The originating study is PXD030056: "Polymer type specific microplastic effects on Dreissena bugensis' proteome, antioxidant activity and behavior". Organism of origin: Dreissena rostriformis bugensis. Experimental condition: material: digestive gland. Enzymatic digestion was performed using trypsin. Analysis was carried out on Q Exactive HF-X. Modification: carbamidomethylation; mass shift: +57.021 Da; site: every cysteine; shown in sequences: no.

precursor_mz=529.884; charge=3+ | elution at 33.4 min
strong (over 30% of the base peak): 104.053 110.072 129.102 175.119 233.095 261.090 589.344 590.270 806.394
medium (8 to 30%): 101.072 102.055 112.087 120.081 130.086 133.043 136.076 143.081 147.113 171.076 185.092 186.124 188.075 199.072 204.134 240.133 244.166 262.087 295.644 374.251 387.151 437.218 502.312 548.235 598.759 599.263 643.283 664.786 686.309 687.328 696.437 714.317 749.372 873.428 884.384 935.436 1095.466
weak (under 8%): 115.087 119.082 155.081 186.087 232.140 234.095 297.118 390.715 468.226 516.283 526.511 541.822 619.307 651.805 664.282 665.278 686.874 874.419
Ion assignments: 175.12 [y1] | 374.25 [y3] | 502.31 [y5] | 589.34 [y6] | 749.37 [y7] | 806.39 [y8] | 935.44 [y9] | 468.23 [y9²⁺] | 1095.47 [y10] | 548.24 [y10²⁺] | 598.76 [y11²⁺] | 664.28 [y12²⁺] | 261.09 [b2] | 233.10 [a2] | 102.06 [immonium E] | 104.05 [immonium M] | 112.09 [immonium R-NH3] | 133.04 [immonium C(cam)] | 599.26 [y11²⁺ isotope] | 664.79 [y12²⁺ isotope]
Peptide candidates:
  MEMTCEGCSGAAKR (99%)
Modifications: only the fixed ones | Elemental formula: C59H102N20O23S4 | Backbone bonds with an ion: 10 of 13 | From protein: Copper transport protein ATOX1 (DPMN_115649, A0A9D4KM87) | Location: 10-23 | Residues whose order the peaks leave open: M1-E2, G10-A11, A12-K13